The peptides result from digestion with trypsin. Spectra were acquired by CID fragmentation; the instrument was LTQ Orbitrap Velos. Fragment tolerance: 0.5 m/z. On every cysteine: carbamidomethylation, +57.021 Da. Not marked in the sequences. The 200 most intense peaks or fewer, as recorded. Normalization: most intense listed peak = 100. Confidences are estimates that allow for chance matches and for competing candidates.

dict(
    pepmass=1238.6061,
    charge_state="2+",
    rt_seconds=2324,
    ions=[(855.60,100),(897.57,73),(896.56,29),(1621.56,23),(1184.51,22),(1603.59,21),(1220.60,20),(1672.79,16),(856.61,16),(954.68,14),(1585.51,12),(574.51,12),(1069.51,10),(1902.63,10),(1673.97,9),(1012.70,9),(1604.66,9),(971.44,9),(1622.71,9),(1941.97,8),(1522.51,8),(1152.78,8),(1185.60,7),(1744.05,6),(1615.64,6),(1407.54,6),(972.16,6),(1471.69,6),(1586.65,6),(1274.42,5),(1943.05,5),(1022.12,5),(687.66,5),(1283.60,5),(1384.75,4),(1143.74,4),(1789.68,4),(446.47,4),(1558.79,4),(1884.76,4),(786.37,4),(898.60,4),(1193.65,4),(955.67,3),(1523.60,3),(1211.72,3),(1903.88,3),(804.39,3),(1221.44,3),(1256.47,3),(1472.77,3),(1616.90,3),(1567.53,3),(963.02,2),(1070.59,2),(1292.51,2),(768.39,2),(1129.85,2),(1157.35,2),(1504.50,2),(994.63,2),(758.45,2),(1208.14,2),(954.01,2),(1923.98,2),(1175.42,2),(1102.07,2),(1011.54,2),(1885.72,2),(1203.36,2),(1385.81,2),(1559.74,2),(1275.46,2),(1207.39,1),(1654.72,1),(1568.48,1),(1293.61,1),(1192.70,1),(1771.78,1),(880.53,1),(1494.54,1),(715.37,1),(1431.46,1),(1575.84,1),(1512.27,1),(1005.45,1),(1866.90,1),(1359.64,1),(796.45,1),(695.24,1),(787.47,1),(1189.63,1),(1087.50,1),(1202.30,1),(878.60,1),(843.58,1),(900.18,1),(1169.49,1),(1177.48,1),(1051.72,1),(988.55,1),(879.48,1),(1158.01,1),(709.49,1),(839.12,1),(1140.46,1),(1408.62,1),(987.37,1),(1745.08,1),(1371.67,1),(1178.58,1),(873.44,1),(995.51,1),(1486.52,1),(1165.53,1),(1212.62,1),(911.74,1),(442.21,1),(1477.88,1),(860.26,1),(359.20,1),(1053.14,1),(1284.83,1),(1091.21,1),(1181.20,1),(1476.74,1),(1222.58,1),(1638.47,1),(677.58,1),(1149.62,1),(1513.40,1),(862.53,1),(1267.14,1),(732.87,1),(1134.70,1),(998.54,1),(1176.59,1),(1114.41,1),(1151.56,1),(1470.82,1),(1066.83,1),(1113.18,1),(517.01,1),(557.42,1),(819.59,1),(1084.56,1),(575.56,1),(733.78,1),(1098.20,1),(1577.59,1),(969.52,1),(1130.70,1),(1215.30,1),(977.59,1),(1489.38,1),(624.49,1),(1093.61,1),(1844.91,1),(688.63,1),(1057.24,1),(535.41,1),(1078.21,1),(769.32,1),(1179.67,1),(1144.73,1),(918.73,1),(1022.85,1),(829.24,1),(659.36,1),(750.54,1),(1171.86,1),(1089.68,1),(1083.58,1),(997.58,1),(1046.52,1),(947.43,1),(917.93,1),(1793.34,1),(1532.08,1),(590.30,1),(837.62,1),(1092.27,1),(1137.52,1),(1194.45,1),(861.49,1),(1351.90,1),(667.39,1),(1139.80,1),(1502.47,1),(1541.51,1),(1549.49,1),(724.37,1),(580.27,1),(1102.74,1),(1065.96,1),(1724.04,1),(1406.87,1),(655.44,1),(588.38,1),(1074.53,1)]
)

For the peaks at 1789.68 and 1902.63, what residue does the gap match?
The residue mass of leucine or isoleucine (L/I) is 113.08, which matches the gap of 112.95.

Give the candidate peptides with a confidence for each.
#1 ATTCTPTAGGSSTVDDVPAIQSAIR, probability 0.99

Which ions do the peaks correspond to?
574.51,y5+
575.56,y5+ iso1
786.37,b8-H2O+
787.47,b8-H2O+ iso1
804.39,b8+
855.60,y8+
856.61,y8+ iso1
954.68,y9+
955.67,y9+ iso1
971.44,y20++
1022.12,y21++
1069.51,y10+
1070.59,y10+ iso1
1152.78,y23++
1184.51,y11+
1185.60,y11+ iso1
1193.65,b13+
1194.45,b13+ iso1
1274.42,b14-H2O+
1275.46,b14-H2O+ iso1
1283.60,y12+
1292.51,b14+
1293.61,b14+ iso1
1384.75,y13+
1385.81,y13+ iso1
1407.54,b15+
1408.62,b15+ iso1
1471.69,y14+
1472.77,y14+ iso1
1504.50,b16-H2O+
1522.51,b16+
1523.60,b16+ iso1
1558.79,y15+
1559.74,y15+ iso1
1603.59,b17-H2O+
1604.66,b17-H2O+ iso1
1615.64,y16+
1621.56,b17+
1622.71,b17+ iso1
1672.79,y17+
1673.97,y17+ iso1
1789.68,b19+
1884.76,b20-H2O+
1885.72,b20-H2O+ iso1
1902.63,b20+
1941.97,y20+
1943.05,y20+ iso1